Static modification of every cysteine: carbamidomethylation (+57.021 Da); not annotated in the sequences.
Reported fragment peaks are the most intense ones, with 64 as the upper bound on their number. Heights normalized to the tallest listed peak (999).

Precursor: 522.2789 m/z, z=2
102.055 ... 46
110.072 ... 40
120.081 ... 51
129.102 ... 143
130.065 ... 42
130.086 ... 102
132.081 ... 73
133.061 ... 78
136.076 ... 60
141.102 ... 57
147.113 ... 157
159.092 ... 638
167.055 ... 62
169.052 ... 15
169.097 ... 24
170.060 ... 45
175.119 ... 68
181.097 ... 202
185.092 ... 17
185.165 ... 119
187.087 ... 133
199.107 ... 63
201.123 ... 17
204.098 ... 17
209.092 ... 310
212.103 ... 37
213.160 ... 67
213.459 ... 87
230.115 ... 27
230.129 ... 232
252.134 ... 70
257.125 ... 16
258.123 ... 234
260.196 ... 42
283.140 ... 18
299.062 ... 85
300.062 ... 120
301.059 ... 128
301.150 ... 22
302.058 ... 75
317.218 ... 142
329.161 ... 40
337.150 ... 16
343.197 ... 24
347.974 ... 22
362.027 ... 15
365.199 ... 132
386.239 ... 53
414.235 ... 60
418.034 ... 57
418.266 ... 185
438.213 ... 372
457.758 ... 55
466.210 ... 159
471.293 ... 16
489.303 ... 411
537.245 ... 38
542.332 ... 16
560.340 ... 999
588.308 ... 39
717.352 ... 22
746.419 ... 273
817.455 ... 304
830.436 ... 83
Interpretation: EPAWAATGLK - 0.99
Matched intensity: 67%; Bonds covered: 9 of 9; Order not fixed by the main ion series: none
Fragment assignments: {"147.11": "y1", "260.20": "y2", "317.22": "y3", "418.27": "y4", "489.30": "y5", "560.34": "y6", "746.42": "y7", "817.46": "y8", "457.76": "y9 2+", "129.10": "y1-H2O", "130.09": "y1-NH3", "471.29": "y5-H2O", "542.33": "y6-H2O", "365.20": "y7-NH3 2+", "209.09": "b2-H2O", "466.21": "b4-H2O", "537.25": "b5-H2O", "102.06": "a1", "199.11": "a2", "141.10": "internal PA-CO", "169.10": "internal PA", "212.10": "internal ATG-H2O", "230.12": "internal ATG", "230.13": "internal AW-CO", "258.12": "internal AW", "301.15": "internal AATG", "329.16": "internal AWA", "343.20": "internal ATGL", "159.09": "W immonium"}

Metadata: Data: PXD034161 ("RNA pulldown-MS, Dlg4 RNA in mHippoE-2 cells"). Sample source (organism): Mus musculus. Sample conditions: strain: mHippoE-2; material: hippocampal cell line lysate; extract: RNA pulldown, streptavidin-agarose, biotin elution. The digest was prepared with trypsin. What were the spectra measured on? Q Exactive HF.